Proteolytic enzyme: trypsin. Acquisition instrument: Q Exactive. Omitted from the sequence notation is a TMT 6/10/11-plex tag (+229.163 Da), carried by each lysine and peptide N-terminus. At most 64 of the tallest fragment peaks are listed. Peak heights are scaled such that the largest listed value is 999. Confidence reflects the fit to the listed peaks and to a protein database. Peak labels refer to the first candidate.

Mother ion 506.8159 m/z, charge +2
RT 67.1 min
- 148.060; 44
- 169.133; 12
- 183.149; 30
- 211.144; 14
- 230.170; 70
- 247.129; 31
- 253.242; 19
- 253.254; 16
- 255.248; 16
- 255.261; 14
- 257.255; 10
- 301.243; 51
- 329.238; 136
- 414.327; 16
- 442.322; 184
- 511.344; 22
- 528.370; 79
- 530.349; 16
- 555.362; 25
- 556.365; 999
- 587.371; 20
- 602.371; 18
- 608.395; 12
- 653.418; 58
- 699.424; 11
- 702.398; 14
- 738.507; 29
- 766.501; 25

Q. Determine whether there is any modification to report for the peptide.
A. Nope.

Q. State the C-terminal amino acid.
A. It is glutamate (E).

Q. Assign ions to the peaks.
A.
556.37,b(3)
442.32,b(2)
329.24,b(1)
528.37,a(3)
230.17,whole tag
653.42,b(4)
301.24,a(1)
148.06,y(1)
247.13,y(2)
183.15,int PL-CO
738.51,a(5)
766.50,b(5)
414.33,a(2)
211.14,int PL

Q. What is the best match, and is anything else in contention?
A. VLNPLVE
Certainty: 0.99
Close rivals: none

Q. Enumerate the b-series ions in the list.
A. b1, b2, b3, b4 and b5.